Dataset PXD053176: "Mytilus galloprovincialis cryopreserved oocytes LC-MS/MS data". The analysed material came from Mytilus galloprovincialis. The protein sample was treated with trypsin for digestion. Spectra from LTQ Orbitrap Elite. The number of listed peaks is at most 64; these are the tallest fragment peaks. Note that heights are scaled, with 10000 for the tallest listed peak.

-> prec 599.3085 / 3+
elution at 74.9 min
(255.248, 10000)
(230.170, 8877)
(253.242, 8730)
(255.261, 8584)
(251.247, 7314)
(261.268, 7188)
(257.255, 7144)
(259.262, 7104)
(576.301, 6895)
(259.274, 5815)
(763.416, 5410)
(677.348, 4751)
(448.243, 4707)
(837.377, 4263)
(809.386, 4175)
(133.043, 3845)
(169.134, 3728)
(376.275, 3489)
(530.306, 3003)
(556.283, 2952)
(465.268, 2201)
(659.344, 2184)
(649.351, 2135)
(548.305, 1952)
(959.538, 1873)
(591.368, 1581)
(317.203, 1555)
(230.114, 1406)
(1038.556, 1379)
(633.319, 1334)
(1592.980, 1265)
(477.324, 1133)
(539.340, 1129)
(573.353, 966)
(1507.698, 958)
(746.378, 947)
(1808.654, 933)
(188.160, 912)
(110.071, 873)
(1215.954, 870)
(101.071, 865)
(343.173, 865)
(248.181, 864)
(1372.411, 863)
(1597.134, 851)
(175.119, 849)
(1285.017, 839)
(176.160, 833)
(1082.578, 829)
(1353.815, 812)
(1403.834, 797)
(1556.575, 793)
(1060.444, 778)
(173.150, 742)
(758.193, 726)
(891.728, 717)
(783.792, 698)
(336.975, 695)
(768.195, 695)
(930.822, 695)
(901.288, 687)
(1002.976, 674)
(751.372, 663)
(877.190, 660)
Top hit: [TMT6plex]-SMQTC[Carbamidomethyl]PVGDNTK[TMT6plex]
ID confidence: 0.99
Mods: a TMT 6/10/11-plex tag on the N-terminus, carbamidomethylation on C5 and a TMT 6/10/11-plex tag on K12
Precursor mass error: +1.5 ppm
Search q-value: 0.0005
Taxon: Mytilus galloprovincialis
Observed mass: 1794.904 Da
Order not fixed by the main ion series: P6-V7, G8-D9
Fragment matches: imm(Q) 101.07, imm(C(cam)) 133.04, tag ion 230.17, b_1+ 317.20, y_1+ 376.28, b_2+ 448.24, y_2+ 477.32, a_3+ 548.31, y_3-H2O+ 573.35, b_3+ 576.30, y_3+ 591.37, a_4+ 649.35, b_4-H2O+ 659.34, b_4+ 677.35, y_5+ 763.42, a_5+ 809.39, b_5+ 837.38, y_7+ 959.54